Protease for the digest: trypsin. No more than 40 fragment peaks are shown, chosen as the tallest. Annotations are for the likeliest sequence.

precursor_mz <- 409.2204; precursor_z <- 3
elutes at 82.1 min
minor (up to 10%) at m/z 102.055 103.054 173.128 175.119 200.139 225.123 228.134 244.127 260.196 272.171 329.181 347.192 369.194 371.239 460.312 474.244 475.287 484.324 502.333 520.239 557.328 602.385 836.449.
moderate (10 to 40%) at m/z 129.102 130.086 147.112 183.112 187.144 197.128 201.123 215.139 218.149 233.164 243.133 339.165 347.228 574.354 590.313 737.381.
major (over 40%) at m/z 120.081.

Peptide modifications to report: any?
None.

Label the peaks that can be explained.
147.112 is y1, 218.149 is y2, 347.192 is y3, 475.287 is y4, 590.313 is y5, 737.381 is y6, 369.194 is y6(2+), 836.449 is y7, 129.102 is y1-H2O, 130.086 is y1-NH3, 200.139 is y2-H2O, 201.123 is y2-NH3, 329.181 is y3-H2O, 474.244 is y8-H2O(2+), 233.164 is a2, 215.139 is internal IE-CO, 225.123 is internal IE-H2O, 243.133 is internal IE, 244.127 is internal DK, 520.239 is internal FDKE, 102.055 is immonium E, 120.081 is immonium F

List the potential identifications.
1) FIEVFDKEAK (near certain, 99%)